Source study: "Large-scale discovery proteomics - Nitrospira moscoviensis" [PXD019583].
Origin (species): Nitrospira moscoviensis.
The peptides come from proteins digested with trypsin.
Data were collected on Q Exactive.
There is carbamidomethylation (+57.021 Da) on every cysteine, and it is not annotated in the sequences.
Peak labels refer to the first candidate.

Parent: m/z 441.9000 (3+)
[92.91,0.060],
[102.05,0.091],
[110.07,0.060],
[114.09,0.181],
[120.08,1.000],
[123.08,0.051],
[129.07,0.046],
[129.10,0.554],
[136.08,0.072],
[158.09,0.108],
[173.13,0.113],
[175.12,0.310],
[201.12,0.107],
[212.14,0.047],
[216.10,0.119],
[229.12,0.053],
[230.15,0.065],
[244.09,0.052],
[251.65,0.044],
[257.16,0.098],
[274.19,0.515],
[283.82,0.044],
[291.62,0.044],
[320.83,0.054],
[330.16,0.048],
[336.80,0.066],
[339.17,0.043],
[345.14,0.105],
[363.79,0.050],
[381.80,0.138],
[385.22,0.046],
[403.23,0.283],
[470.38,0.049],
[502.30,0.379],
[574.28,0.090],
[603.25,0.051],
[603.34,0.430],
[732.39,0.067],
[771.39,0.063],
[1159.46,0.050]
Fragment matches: {"175.12": "y_1", "274.19": "y_2", "403.23": "y_3", "502.30": "y_4", "251.65": "y_4^2+", "603.34": "y_5", "230.15": "b_2", "574.28": "b_5", "158.09": "y_1-17", "257.16": "y_2-17", "385.22": "y_3-18", "732.39": "y_6-18", "212.14": "b_2-18", "173.13": "internal TV-28", "201.12": "internal TV", "216.10": "internal TN", "229.12": "internal VE", "244.09": "internal NE", "330.16": "internal TVE", "345.14": "internal TNE", "102.05": "Imm-E", "120.08": "Imm-F"}
Best hit: TKTNEFTVEVR (prob. 0.98)
PTMs: none; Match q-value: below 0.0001; Protein: Lysine--tRNA ligase (lysU, A0A0K2GCL3); Residues: 120-130; Organism: Nitrospira moscoviensis; Observed mass: 1322.678 Da